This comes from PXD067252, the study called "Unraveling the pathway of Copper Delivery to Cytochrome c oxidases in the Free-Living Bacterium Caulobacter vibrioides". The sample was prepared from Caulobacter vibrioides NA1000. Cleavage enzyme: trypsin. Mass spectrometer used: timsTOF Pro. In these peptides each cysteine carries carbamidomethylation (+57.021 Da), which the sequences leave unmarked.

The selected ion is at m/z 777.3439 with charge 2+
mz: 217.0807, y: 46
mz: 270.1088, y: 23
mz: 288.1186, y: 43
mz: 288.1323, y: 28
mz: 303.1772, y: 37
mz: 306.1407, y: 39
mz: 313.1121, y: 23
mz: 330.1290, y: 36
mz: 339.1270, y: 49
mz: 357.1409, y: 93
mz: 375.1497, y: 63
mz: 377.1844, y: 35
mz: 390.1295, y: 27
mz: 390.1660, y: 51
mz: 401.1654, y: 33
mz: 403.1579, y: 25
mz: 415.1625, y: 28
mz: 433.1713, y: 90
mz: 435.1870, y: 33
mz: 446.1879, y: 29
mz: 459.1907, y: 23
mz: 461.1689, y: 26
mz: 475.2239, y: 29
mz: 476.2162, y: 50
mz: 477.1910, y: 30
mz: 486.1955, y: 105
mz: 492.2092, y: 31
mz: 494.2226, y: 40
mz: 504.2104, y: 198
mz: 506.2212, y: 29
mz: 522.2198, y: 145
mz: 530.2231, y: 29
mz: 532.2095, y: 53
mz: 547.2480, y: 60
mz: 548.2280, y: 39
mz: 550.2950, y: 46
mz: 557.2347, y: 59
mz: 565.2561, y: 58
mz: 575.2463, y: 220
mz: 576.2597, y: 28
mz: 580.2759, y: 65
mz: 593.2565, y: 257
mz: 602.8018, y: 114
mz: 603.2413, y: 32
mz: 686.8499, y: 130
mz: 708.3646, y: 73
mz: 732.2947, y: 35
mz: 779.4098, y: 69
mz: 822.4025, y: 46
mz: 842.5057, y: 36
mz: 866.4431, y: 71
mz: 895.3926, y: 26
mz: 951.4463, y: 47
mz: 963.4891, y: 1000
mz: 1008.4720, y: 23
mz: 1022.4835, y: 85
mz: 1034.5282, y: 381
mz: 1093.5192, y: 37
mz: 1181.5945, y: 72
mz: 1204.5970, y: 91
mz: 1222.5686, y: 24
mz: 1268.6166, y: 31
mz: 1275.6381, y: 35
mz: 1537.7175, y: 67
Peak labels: 461.1689: b4+; 532.2095: b5+; 580.2759: y4+; 603.2413: b6+; 732.2947: b7+; 822.4025: y6+; 951.4463: y7+; 1022.4835: y8+; 1093.5192: y9+; 1222.5686: y10+
Putative peptide: AMEEAAEELEFER (highly likely, 90%)
Modified residues: none; Theoretical neutral mass: 1552.6715 Da; Intensity explained: 9%; Neutral mass: 1552.673 Da; Residues whose order the peaks leave open: A1-E3, E8-L9, E10-R13